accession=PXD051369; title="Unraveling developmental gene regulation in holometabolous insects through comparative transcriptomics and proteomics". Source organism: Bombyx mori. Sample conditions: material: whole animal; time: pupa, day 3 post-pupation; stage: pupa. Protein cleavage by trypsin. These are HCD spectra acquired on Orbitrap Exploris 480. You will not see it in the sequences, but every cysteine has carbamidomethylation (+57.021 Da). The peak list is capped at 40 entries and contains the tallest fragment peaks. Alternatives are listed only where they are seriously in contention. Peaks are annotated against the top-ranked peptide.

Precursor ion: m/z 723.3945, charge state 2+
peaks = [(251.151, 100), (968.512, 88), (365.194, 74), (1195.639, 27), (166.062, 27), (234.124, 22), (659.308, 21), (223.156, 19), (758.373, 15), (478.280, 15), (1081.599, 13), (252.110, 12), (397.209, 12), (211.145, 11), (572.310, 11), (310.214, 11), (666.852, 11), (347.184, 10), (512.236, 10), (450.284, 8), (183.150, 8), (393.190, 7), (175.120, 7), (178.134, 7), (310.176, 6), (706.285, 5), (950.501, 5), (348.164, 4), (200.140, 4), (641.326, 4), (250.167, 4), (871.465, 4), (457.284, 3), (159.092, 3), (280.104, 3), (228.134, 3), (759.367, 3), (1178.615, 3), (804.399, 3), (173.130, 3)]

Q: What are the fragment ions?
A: int. IP-CO = 183.150 | int. NI-CO = 200.140 | int. IP = 211.145 | a2 = 223.156 | int. NI = 228.134 | b2 = 251.151 | int. HN = 252.110 | y2 = 310.176 | int. PIV = 310.214 | b3-H2O = 347.184 | b3-NH3 = 348.164 | b3 = 365.194 | y3 = 397.209 | a4 = 450.284 | int. PIVF = 457.284 | b4 = 478.280 | y4 = 512.236 | int. PIVFD = 572.310 | y5 = 659.308 | y11++ = 666.852 | y6 = 758.373 | y7 = 871.465 | y8-H2O = 950.501 | y8 = 968.512 | y9 = 1081.599 | y10-NH3 = 1178.615 | y10 = 1195.639

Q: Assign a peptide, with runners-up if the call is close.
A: LHNIPIVFDSYK (0.99)

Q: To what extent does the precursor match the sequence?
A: Calculated m/z 723.3930 implies an error of +2.1 ppm.

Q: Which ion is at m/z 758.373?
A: m/z 758.373 is labelled y6, which refers to the last 6 residues (VFDSYK), charge 1+.

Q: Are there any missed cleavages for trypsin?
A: None present.